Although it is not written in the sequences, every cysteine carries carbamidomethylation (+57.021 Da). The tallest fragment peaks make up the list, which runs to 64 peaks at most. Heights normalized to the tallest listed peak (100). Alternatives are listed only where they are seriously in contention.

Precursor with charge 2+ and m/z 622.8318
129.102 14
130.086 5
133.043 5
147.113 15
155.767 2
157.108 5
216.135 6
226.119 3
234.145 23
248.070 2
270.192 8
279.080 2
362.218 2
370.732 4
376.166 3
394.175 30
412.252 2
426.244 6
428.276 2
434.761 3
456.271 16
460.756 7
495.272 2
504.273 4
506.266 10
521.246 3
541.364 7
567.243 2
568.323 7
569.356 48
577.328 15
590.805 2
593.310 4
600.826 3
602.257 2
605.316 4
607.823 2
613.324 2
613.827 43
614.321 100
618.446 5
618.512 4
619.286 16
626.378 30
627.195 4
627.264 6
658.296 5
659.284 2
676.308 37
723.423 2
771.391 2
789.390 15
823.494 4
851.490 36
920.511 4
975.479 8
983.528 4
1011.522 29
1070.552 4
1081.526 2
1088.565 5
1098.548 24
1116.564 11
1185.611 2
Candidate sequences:
1) RLWLGPQCSK - 0.99
Chemical formula: C55H89N17O14S; Calculated mass: 1243.6496 Da; Bond coverage: 9 of 9; Residues whose order the peaks leave open: none
Annotated peaks:
614.321: p-NH3++
569.356: b4
613.827: p-H2O++
676.308: y6
851.490: b7
394.175: y3
626.378: b5
1011.522: b8
1098.548: b9
234.145: y2
456.271: b3
619.286: y5
147.113: y1
789.390: y7
129.102: y1-H2O
506.266: b8++
270.192: b2
975.479: y8
541.364: a4
426.244: b7++
216.135: y2-H2O
133.043: imm(C(cam))
1088.565: y9
130.086: y1-NH3
658.296: y6-H2O
823.494: a7
1070.552: y9-H2O
983.528: a8
226.119: internal PQ
376.166: y3-H2O
248.070: internal CS
723.423: b6
428.276: a3
362.218: b6++
659.284: y6-NH3
602.257: y5-NH3
1081.526: b9-NH3

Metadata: Conditions of this sample: run type: standard. Method used for fragmentation: HCD. The sample consists of synthetic peptides.